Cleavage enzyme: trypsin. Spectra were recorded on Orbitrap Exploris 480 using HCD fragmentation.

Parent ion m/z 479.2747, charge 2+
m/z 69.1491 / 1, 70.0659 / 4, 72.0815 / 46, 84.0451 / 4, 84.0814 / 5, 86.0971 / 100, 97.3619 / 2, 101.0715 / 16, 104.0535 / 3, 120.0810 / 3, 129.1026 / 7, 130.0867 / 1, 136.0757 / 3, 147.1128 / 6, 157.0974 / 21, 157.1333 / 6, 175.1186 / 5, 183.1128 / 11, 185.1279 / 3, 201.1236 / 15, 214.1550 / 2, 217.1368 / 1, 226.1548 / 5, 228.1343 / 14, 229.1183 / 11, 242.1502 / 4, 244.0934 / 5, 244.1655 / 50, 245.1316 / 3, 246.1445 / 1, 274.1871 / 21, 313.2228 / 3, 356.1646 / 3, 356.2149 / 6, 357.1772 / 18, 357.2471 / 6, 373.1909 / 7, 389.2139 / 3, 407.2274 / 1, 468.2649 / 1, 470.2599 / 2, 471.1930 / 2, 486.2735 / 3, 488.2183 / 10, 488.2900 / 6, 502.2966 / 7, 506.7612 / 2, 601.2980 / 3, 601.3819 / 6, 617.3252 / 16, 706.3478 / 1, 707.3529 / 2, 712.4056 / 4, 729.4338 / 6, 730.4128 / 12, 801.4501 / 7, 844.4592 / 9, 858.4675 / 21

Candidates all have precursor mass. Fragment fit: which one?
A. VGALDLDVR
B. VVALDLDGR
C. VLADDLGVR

Answer: A, VGALDLDVR. Matched ions (b and y): 10 for A, 2 for B and 4 for C.

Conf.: 90%
Ions assigned: y1 at 175.12, y2 at 274.19, y3 at 389.21, y4 at 502.30, y5 at 617.33, y6 at 730.41, y7 at 801.45, y8 at 858.47, b2 at 157.10, b3 at 228.13, y6-H2O at 712.41, a2 at 129.10, int(AL-CO) at 157.13, int(AL) at 185.13, int(GAL) at 242.15, imm. V at 72.08, imm. L/I at 86.10
Further peaks fit a co-eluting peptide: LDQIMIPK (2+), giving y1 at 147.11, b2 at 229.12, y2 at 244.17, b3 at 357.18, y3 at 357.25, b4 at 470.26, y4 at 488.29, b5 at 601.30, y6 at 729.43, y7 at 844.46